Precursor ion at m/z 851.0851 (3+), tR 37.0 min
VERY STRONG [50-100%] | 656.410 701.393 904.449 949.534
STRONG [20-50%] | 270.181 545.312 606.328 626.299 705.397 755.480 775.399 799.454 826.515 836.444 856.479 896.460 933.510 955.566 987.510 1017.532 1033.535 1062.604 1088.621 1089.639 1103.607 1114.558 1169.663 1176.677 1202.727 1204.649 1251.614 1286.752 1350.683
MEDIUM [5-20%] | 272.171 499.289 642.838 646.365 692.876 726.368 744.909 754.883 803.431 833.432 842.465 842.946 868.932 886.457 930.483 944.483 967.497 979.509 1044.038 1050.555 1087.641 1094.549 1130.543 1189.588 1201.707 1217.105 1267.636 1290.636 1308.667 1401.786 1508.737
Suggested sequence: GLVEQM(+15.99)VNDQLGSFLEETPMVAK (0.90)
Modifications: oxidation on M6
Formula: C110H179N27O38S2
Calculated mass: 2550.2346 Da
Mass error: -0.4 ppm
Source protein: DNA gyrase subunit B (gyrB, O33367)
Residues: 359-381
Precursor neutral mass: 2550.233 Da
Order not fixed by the main ion series: G1-V3, E4-L11, S13-F14, P19-K23
Matched peaks: 270.181 b3, 545.312 y5, 646.365 y6, 775.399 y7, 904.449 y8, 1017.532 y9, 1251.614 y11, 1290.636 y12-H2O, 1308.667 y12

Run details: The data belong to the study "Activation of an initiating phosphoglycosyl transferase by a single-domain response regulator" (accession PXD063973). The sample was taken from Myxococcus xanthus DK 1622. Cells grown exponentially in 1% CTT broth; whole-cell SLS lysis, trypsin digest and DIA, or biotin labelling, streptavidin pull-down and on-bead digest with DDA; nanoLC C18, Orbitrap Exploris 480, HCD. Sample details: strain: DK1622 background; material: cells. Digestion enzyme: trypsin. Instrument: Orbitrap Exploris 480; fragmentation: HCD.